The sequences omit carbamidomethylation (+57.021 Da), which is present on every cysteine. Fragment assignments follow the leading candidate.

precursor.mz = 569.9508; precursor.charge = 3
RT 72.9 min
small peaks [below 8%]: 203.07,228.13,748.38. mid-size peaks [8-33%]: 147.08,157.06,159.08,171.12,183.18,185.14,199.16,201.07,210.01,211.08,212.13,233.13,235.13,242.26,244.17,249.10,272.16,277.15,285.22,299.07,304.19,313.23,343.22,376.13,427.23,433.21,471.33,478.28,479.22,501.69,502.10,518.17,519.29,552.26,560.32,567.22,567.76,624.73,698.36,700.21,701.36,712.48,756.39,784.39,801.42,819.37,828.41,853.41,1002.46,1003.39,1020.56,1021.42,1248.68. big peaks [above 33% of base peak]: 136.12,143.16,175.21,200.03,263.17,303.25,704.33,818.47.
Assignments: 175.21 (y1) | 303.25 (y2) | 519.29 (y4) | 704.33 (y6) | 818.47 (y7) | 1020.56 (y8) | 567.22 (y9²⁺) | 1248.68 (y10) | 624.73 (y10²⁺) | 698.36 (y11²⁺) | 143.16 (b2) | 200.03 (b3) | 313.23 (b4) | 801.42 (y7-NH3) | 285.22 (y2-H2O or a4) | 819.37 (y7 isotope) | 1021.42 (y8 isotope)
Putative IDs:
* AAGLFDLW[Oxidation]NGQTDKR | likely

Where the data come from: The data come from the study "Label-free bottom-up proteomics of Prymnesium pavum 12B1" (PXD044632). Derived from Prymnesium parvum. Sample conditions: strain: 12B1; material: lyophilized cell pellet; extract: tryptic peptides (urea/SDS lysate). The protein sample was treated with trypsin for digestion. Run on Orbitrap Fusion, fragmented with HCD. Low-resolution MS/MS; allow 0.5 m/z on fragment masses.